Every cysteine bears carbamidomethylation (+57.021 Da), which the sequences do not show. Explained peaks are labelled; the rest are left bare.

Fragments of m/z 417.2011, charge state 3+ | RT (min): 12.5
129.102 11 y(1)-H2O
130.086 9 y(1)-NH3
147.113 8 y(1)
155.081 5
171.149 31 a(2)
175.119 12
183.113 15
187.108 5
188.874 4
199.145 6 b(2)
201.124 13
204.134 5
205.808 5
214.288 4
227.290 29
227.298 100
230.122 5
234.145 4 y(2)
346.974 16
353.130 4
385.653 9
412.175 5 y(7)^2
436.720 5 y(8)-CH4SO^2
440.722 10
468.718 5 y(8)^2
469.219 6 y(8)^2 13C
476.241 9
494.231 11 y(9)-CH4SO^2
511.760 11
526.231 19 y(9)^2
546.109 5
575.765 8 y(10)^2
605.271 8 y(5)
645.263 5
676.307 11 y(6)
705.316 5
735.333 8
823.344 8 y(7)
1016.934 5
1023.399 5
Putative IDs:
#1 VVDLM(ox)AHM(diox)ASK	fairly confident
PTMs: oxidation on M5 and dioxidation on M8
Mass error: -2.2 ppm
Intensity explained: 35%
Cleavages seen: 8 of 10
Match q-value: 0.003
Taxon: Homo sapiens

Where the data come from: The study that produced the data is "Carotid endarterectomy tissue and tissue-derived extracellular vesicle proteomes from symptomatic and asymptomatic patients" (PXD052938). Species of origin: Homo sapiens. Digestion was done with trypsin. Acquired on Orbitrap Exploris 480 with HCD.